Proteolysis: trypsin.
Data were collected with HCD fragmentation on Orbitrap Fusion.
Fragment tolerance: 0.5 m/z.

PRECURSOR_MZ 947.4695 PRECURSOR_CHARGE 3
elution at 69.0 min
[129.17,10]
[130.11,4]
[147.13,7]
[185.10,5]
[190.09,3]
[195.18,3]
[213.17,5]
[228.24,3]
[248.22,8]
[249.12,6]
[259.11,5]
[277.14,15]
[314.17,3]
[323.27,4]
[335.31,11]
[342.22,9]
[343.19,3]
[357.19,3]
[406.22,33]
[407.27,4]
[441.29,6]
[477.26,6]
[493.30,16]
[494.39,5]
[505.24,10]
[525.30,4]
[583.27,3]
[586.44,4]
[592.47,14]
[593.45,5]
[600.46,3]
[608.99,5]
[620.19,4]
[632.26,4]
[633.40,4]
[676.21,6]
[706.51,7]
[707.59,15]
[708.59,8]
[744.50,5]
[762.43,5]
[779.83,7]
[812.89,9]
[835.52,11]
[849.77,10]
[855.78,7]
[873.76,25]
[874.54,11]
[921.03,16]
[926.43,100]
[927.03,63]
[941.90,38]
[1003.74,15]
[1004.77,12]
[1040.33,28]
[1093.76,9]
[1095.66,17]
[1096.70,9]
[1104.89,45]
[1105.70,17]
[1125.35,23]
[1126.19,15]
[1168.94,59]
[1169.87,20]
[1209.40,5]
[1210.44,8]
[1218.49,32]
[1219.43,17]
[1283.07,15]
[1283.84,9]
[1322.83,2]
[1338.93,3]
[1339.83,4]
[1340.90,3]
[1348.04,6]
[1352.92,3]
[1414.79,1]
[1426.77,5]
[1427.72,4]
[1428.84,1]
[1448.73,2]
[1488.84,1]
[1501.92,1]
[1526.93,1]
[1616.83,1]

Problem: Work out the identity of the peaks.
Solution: 147.13 is y1, 248.22 is y2, 335.31 is y3, 493.30 is y5, 592.47 is y6, 707.59 is y7, 835.52 is y8, 1095.66 is y10, 1339.83 is y12, 1426.77 is y13, 1040.33 is y19^2, 1104.89 is y20^2, 1168.94 is y21^2, 1283.07 is y23^2, 277.14 is b2, 505.24 is b4, 633.40 is b5, 762.43 is b6, 608.99 is b10^2, 1414.79 is b12, 1501.92 is b13, 873.76 is b15^2, 1003.74 is b17^2, 1125.35 is b19^2, 129.17 is y1-H2O, 259.11 is b2-H2O, 477.26 is a4, 406.22 is b3 or y4, 812.89 is y15^2 or y22^3, 1218.49 is y22^2 or b21^2, 941.90 is prec-H2O^3, 494.39 is y5+i, 593.45 is y6+i, 708.59 is y7+i, 1096.70 is y10+i, 1340.90 is y12+i, 1427.72 is y13+i

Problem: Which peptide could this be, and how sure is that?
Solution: M[Oxidation]EEVKEANIRVVSEDFLQDVSASTK (prob. 99%)

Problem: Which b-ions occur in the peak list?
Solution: b2, b4, b5, b6, b10, b12, b13, b15, b17 and b19.

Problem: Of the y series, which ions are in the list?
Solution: y1, y2, y3, y5, y6, y7, y8, y10, y12, y13, y19, y20, y21 and y23.